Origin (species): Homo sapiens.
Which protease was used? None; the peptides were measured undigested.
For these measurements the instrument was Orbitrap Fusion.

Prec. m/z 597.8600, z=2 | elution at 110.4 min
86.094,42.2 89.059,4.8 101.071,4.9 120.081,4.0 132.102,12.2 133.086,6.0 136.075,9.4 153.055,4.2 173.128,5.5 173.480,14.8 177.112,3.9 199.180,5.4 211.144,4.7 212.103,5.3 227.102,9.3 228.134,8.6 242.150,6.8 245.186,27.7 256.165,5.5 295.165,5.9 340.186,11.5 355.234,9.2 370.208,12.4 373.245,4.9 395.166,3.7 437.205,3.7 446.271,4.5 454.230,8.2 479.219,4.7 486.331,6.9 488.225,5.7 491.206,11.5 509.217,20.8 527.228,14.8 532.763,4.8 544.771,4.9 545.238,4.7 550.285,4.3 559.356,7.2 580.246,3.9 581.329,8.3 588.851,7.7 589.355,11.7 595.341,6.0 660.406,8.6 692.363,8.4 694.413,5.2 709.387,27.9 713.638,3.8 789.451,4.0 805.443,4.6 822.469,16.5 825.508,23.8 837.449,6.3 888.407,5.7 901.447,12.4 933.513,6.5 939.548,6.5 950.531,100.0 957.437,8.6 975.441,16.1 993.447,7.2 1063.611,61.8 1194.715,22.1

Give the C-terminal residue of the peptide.
Leucine or isoleucine (L/I)

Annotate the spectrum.
132.102 -> y1+ +L, 245.186 -> y2+ +L, 373.245 -> y3+ +Q, 486.331 -> y4+ +L, 825.508 -> y7+ +PEL, 939.548 -> y8+ +N, 256.165 -> b3+ +AAI, 370.208 -> b4+ +N, 709.387 -> b7+ +PEL, 822.469 -> b8+ +L, 950.531 -> b9+ +Q, 1063.611 -> b10+ +L, 355.234 -> y3-H2O+, 692.363 -> b7-NH3+, 805.443 -> b8-NH3+, 588.851 -> precursor-H2O++, 1194.715 -> precursor+, 212.103 -> internal NP, 227.102 -> internal PE, 228.134 -> internal IN, 242.150 -> internal LQ, 340.186 -> internal PEL, 454.230 -> internal INPE, 581.329 -> internal PELLQ, 694.413 -> internal PELLQL, 86.094 -> imm. L/I, 101.071 -> imm. Q

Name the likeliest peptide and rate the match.
AAINPELLQLL
Estimated confidence: 99%

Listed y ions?
y1, y2, y3, y4, y7 and y8.

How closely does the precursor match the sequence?
Using the theoretical m/z of 597.8583, one obtains an error of +2.9 ppm.

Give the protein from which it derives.
Kinesin-like protein KIF2C (KIF2C, Q99661), residues 62 to 72.